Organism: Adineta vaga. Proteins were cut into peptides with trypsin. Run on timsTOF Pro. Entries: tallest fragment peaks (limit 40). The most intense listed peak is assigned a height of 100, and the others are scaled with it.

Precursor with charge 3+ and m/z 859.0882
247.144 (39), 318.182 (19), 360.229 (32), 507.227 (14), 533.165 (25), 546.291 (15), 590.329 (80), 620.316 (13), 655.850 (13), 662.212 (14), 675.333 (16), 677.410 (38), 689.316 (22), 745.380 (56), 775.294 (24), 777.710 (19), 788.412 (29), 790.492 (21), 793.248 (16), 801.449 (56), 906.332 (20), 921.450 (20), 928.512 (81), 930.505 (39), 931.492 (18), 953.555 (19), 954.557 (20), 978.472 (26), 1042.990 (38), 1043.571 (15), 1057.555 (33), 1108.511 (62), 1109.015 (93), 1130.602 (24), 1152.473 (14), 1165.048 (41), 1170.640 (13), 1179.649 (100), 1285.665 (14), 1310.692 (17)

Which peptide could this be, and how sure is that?
- VFIMENC[+57.0215]EELMPEYLNFIKGV	0.99

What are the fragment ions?
y10	1179.649
y18(2+) M+1	1109.015
y10(2+)	590.329
y18(2+)	1108.511
y19(2+)	1165.048
b2	247.144
y17(2+)	1042.990
y6	677.410
b3	360.229
y16(2+)	978.472
ENC[+57.0215]E internal	533.165
y7	790.492
y8 M+1	954.557
y15(2+)	921.450
y8	953.555
y11	1310.692
b9	1152.473
b5	620.316
y11(2+)	655.850

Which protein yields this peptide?
Hsp82 (B3G402), residues 362 to 382 (other genes whose proteins hold it: 9).